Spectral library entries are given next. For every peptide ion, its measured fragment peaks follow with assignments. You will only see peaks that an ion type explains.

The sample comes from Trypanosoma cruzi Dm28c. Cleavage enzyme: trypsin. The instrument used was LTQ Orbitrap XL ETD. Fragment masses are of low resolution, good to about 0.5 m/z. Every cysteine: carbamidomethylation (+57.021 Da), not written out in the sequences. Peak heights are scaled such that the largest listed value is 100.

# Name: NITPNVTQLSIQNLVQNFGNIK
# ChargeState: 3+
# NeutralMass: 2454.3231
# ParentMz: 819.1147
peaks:
374.2; 24 <y3>
431.4; 40 <y4>
578.4; 35 <y5>
622.4; 22 <b6-NH3>
638.3; 29 <y11++>
639.4; 71 <b6>
640.4; 36 <b6 iso1>
655.6; 27 <b12++>
675.4; 23 <y6-NH3>
692.3; 66 <y6>
693.4; 35 <y6 iso1>
694.5; 46 <y12++>
851.3; 26 <b8-NH3>
909.4; 40 <y16++>
919.4; 100 <y8>
920.5; 76 <y8 iso1>
1064.4; 71 <y19++>
1068.5; 21 <b10>
1146.7; 28 <y10>
Estimated confidence: 0.99

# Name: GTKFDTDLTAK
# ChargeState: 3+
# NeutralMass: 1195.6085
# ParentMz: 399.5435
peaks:
159.0; 9 <b2>
216.7; 15 <y4++>
218.0; 11 <y2 or b4++>
266.2; 12 <b5-H2O++>
287.2; 7 <b3>
319.2; 100 <y3>
324.7; 16 <y6++>
325.7; 28 <b6++>
374.2; 65 <b7-H2O++>
414.3; 7 <y4-H2O>
430.8; 33 <b8-H2O++>
432.3; 87 <y4>
433.3; 18 <y4 iso1>
440.0; 16 <b8++>
481.4; 9 <b9-H2O++>
490.3; 7 <b9++>
511.0; 52 <y9-H2O++>
519.9; 78 <y9++>
529.3; 6 <y5-H2O>
547.3; 48 <y5>
548.4; 15 <y5 iso1>
549.2; 20 <b5>
648.4; 11 <y6>
650.3; 10 <b6>
747.3; 10 <b7-H2O>
765.4; 13 <b7>
Estimated confidence: 0.99

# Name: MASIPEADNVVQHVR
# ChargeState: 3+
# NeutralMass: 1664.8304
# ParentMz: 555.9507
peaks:
203.0; 3 <b2>
290.2; 2 <b3>
403.2; 2 <b4>
632.4; 100 <y11++>
638.4; 3 <y5>
732.5; 50 <y13++>
768.0; 17 <y14++>
815.4; 3 <b8>
Estimated confidence: 0.99